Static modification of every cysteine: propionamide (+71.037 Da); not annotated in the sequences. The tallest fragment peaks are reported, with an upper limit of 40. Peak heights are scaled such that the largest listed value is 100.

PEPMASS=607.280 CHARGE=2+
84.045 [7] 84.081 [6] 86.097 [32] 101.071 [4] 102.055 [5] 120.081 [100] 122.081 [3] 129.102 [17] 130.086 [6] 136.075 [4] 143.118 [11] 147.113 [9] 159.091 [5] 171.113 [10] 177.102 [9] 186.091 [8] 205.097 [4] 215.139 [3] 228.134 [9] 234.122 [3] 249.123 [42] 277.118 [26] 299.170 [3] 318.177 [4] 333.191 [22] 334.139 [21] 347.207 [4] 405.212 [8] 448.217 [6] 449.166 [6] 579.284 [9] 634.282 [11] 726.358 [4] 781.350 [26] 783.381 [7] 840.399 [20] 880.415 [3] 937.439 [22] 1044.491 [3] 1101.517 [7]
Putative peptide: FEGVFGEDWK (99%)
PTMs: none
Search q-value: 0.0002
Source protein: Nucleoside-diphosphate kinase (PANT1444_LOCUS9086, A0A7S0EJZ2)
Position in protein: 83-92
Observed mass: 1212.545 Da
Labelled peaks:
  84.045 E-H2O immonium
  84.081 K-NH3 immonium
  102.055 E immonium
  120.081 F immonium
  129.102 y1-H2O
  130.086 y1-NH3
  147.113 y1
  159.091 W immonium
  177.102 int FG-CO
  205.097 int FG
  249.123 a2
  277.118 b2
  333.191 y2
  334.139 b3
  448.217 y3
  449.166 int FGED
  634.282 y5
  781.350 y6
  880.415 y7
  937.439 y8

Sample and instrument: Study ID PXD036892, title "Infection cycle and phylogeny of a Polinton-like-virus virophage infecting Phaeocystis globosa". The study isolates and characterises a virophage (PgVV-14T) that co-infects the alga Phaeocystis globosa together with the giant virus PgV-14T. Proteomics was done on purified viral particles, a virophage-only lysate, and infected versus control cells at early, middle and late infection (4, 6 and 8 h). Viral lysates: SDS lysis, SDS-PAGE and in-gel trypsin digestion, 60 min gradient. Cells: SDS lysis, bead beating and sonication, S-Trap in-solution trypsin digestion, 120 min gradient. Nano-LC-MS/MS on Q Exactive Plus or HF, positive mode, data-dependent HCD. Conditions of this sample: method: Q Exactive HF. The digest was prepared with trypsin. MS/MS fragmentation: HCD.